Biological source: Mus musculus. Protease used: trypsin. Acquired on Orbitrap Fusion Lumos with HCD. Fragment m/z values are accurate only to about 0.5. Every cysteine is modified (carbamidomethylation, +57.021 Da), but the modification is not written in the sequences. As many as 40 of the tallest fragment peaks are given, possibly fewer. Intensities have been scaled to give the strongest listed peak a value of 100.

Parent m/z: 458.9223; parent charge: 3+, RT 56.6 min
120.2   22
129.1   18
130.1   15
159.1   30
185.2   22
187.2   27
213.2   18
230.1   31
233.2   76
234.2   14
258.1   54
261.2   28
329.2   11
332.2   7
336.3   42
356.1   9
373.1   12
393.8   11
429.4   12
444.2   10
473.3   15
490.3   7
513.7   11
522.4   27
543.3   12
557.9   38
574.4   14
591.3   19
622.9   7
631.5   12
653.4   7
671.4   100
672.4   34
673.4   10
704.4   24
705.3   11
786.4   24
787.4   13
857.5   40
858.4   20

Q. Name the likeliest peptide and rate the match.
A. LFAWADPTGIRK - 99%

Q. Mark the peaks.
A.
- 473.3: y4
- 574.4: y5
- 671.4: y6
- 336.3: y6++
- 786.4: y7
- 393.8: y7++
- 857.5: y8
- 429.4: y8++
- 522.4: y9++
- 557.9: y10++
- 631.5: y11++
- 261.2: b2
- 332.2: b3
- 704.4: b6
- 129.1: y1-H2O
- 653.4: y6-H2O
- 233.2: a2
- 490.3: a4
- 120.2: F immonium
- 159.1: W immonium
- 672.4: y6 iso1
- 705.3: b6 iso1
- 787.4: y7 iso1
- 858.4: y8 iso1

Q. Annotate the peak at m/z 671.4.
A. The identity of the m/z 671.4 peak is y6: the last 6 residues (PTGIRK), charge 1+.

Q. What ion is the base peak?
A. That peak, m/z 671.4, is y6: the last 6 residues (PTGIRK), charge 1+.

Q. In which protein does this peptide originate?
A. Intermembrane lipid transfer protein VPS13C (Vps13c, Q8BX70), residues 3003 to 3014.

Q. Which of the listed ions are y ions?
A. y4, y5, y6, y7, y8, y9, y10 and y11.